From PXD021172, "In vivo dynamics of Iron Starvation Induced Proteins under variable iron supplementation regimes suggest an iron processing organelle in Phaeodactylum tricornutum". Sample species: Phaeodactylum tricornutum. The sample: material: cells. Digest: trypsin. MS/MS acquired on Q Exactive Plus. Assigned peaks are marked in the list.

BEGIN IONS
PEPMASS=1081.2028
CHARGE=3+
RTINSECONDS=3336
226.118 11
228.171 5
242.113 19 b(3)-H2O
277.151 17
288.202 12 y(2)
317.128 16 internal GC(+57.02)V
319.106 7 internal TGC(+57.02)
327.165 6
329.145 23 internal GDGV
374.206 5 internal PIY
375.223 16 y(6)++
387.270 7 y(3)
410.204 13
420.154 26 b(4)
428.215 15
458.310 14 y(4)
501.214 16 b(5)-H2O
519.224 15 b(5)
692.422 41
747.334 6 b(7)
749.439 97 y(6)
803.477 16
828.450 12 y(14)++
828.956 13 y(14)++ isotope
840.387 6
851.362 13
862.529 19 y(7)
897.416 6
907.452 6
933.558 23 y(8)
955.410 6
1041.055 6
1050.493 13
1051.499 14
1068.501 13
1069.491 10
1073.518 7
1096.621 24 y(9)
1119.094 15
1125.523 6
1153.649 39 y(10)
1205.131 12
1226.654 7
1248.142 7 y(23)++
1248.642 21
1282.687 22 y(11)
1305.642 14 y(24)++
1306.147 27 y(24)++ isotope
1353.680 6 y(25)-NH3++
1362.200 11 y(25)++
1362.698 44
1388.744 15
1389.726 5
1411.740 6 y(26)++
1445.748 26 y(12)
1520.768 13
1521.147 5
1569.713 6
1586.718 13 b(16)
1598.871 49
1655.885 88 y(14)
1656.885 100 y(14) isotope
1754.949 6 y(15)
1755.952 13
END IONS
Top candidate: TTGC(+57.02)VLDSGDGVSHTVPIYEGYALPH(+57.02)AVIR (moderate)
Observed mass: 3240.587 Da